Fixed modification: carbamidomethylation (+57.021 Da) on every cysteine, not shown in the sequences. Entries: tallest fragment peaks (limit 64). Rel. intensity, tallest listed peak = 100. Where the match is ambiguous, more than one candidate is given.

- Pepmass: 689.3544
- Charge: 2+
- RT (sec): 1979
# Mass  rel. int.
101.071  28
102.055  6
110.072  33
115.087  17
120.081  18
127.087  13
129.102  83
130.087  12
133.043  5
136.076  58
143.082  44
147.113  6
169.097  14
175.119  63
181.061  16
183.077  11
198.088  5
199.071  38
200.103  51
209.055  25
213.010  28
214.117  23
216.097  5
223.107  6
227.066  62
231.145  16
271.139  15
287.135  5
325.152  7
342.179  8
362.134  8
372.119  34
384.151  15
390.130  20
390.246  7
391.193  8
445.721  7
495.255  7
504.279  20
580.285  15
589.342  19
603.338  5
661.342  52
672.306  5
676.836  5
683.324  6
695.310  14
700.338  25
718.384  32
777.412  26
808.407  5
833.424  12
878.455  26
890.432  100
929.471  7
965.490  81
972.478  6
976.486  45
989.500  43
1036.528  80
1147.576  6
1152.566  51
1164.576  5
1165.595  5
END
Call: AAAQASTSSVLSER (very high, 99%)
Modified residues: none; Cleavages seen: 10 of 13; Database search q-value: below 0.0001; Protein match: PRP1 splicing factor N-terminal domain-containing protein (DPMN_070788, A0A9D3Z6T4); Organism: Dreissena polymorpha; Neutral mass: 1376.694 Da
Ion assignments:
101.071: immonium Q
102.055: immonium E
115.087: a2
143.082: b2
175.119: y1
214.117: b3
271.139: AAQ internal
287.135: y2-NH3
325.152: b4-NH3
342.179: b4
391.193: y3
504.279: y4
603.338: y5
777.412: y7
878.455: y8
965.490: y9
1036.528: y10
1147.576: y11-NH3
1164.576: y11

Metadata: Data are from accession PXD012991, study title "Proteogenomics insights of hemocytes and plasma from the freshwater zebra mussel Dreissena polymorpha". The sample comes from Dreissena polymorpha. Digestion enzyme: trypsin. Instrument of acquisition: Q Exactive.